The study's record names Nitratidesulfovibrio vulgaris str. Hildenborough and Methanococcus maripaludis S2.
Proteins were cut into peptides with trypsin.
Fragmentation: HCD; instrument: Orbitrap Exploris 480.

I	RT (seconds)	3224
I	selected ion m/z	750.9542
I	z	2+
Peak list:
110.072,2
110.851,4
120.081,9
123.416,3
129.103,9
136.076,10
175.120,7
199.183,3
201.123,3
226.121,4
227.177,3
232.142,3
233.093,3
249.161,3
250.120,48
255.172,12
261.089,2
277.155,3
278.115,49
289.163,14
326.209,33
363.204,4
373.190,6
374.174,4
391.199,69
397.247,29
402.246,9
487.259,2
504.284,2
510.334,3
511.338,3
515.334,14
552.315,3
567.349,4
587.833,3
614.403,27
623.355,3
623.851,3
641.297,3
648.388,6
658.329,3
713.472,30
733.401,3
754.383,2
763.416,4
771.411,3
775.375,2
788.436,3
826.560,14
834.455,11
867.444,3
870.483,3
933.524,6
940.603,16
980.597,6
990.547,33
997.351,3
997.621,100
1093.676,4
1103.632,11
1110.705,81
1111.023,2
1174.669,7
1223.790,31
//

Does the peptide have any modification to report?
The answer is no.

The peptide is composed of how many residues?
It has 14 residues.

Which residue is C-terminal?
R, that is, arginine.

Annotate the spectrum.
  175.120 y1
  232.142 y2
  289.163 y3
  402.246 y4
  515.334 y5
  614.403 y6
  713.472 y7
  826.560 y8
  940.603 y9
  997.621 y10
  1110.705 y11
  1223.790 y12
  278.115 b2
  391.199 b3
  504.284 b4
  788.436 b7
  980.597 y10-NH3
  1093.676 y11-NH3
  261.089 b2-NH3
  373.190 b3-H2O
  374.174 b3-NH3
  487.259 b4-NH3
  658.329 b6-NH3
  771.411 b7-NH3
  870.483 b8-NH3
  250.120 a2
  363.204 a3
  199.183 internal-LL-CO
  227.177 internal-LL
  249.161 internal-YL-CO
  277.155 internal-YL
  136.076 Y immonium

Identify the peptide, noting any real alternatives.
NYLLGNLVVLLGGR, probability 0.99

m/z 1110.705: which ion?
That's y11 at m/z 1110.705, in other words the last 11 residues (LGNLVVLLGGR), charge 1+.

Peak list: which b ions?
b2, b3, b4 and b7.

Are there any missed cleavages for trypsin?
No missed cleavages.